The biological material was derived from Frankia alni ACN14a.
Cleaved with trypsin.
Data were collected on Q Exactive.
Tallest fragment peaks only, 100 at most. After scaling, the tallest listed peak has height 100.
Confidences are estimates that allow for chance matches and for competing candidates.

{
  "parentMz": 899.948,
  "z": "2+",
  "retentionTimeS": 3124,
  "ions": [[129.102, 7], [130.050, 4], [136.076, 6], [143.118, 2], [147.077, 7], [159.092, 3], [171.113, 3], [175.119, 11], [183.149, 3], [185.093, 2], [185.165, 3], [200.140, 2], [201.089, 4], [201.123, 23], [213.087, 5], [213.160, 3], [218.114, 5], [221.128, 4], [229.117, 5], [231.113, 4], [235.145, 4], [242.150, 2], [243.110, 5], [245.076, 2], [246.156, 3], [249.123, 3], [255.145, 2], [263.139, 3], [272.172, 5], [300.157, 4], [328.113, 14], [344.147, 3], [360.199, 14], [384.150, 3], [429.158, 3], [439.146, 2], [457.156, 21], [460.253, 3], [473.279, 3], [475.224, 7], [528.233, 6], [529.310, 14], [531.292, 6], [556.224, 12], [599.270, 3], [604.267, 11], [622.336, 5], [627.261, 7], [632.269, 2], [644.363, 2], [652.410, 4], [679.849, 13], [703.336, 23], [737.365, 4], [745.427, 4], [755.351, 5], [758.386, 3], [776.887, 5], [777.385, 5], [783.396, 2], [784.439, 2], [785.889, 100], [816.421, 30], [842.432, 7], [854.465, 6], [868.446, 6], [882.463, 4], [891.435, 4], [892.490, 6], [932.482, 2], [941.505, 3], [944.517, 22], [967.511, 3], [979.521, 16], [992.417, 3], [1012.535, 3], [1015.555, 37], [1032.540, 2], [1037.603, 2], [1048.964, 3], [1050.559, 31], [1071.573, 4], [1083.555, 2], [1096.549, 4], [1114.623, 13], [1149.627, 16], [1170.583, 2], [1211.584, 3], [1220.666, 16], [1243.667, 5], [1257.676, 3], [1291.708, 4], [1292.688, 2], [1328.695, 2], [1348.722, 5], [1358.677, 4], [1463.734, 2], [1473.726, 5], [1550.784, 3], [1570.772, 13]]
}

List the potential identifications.
DIPDDEVAKIVEDNAR - 99%

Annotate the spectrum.
int VA-CO at 143.118, int VA at 171.113, y1 at 175.119, int PD-CO at 185.093, int IV-CO at 185.165, int AK at 200.140, a2 at 201.123, int PD at 213.087, int IV at 213.160, b2 at 229.117, int DE at 245.076, y2 at 246.156, int EVA at 300.157, int PDD at 328.113, int DEV at 344.147, y3 at 360.199, int PDDE at 457.156, y4 at 475.224, a5 at 528.233, b5 at 556.224, y5 at 604.267, y11^2 at 622.336, int PDDEVA at 627.261, y12^2 at 679.849, y6 at 703.336, y13^2 at 737.365, y14-H2O^2 at 776.887, y14-H2O^2+i at 777.385, y14^2 at 785.889, y7 at 816.421, y15^2 at 842.432, precursor-NH3^2 at 891.435, y8 at 944.517, y9 at 1015.555, b10 at 1096.549, y10 at 1114.623, y11 at 1243.667, y13 at 1473.726, y14 at 1570.772